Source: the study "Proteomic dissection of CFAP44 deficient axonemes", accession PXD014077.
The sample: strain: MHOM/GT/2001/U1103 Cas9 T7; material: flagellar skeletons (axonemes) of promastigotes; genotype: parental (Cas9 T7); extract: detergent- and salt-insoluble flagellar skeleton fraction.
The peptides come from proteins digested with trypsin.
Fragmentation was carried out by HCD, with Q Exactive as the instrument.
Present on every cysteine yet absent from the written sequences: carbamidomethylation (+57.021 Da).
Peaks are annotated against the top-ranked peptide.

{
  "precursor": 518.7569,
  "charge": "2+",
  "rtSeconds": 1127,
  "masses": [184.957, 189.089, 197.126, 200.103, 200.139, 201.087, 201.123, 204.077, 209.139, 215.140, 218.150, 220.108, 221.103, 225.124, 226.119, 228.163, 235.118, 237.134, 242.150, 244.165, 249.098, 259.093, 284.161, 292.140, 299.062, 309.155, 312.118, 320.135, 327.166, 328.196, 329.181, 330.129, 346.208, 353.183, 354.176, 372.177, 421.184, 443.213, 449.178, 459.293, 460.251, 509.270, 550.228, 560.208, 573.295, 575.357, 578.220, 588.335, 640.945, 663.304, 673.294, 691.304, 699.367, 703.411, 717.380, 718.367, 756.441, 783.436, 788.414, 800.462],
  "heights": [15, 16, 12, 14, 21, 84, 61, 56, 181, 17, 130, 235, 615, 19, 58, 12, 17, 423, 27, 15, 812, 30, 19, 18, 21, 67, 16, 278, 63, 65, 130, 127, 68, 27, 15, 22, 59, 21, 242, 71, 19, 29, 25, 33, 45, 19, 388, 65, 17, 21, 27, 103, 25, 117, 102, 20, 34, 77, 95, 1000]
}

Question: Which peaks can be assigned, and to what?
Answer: internal QA = 200.103, y2-H2O = 200.139, internal AE = 201.087, y2-NH3 = 201.123, y2 = 218.150, a2 = 221.103, internal LQ = 242.150, b2 = 249.098, internal EE = 259.093, a3 = 292.140, internal AEE-H2O = 312.118, b3 = 320.135, y3-H2O = 328.196, y3-NH3 = 329.181, internal AEE = 330.129, y3 = 346.208, internal EEL = 372.177, a4 = 421.184, internal AEEL = 443.213, b4 = 449.178, y4 = 459.293, a5 = 550.228, b5-H2O = 560.208, b5 = 578.220, y5 = 588.335, b6-H2O = 673.294, b6 = 691.304, y6-H2O = 699.367, y6 = 717.380, y7 = 788.414

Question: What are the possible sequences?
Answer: [Gln->pyro-Glu]-QHAEELQAK
Conf.: confident

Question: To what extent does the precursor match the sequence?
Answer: The calculated value is m/z 518.7565, and the resulting error is +0.7 ppm.